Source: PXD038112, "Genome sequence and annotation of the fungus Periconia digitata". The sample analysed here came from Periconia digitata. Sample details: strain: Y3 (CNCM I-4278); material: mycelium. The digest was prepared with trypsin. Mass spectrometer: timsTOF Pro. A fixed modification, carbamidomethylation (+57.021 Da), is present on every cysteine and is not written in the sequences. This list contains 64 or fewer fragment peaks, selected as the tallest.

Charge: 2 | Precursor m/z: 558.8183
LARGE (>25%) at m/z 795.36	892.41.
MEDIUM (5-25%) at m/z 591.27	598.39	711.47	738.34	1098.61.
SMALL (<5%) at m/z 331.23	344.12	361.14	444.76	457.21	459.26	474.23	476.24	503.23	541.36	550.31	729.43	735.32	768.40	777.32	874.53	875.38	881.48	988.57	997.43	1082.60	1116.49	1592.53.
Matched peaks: 331.23 (y3+ +LAK), 541.36 (y5+ +PL), 598.39 (y6+ +G), 711.47 (y7+ +I), 874.53 (y8+ +Y), 988.57 (y9+ +N), 768.40 (b7-H2O+), 881.48 (b8-H2O+), 550.31 (prec-NH3++)
Putative IDs:
1. QNYIGPLLAK (prob. 0.99)
Modifications: none | Calculated mass: 1115.6339 Da | Share of listed intensity explained: 22% | Cleavages seen: 6 of 9 | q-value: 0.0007 | Protein match: Ferrochelatase (PDIGIT_LOCUS7558, A0A9W4UGC4) | Observed mass: 1115.622 Da | Peptide ends: one end was not made by the enzyme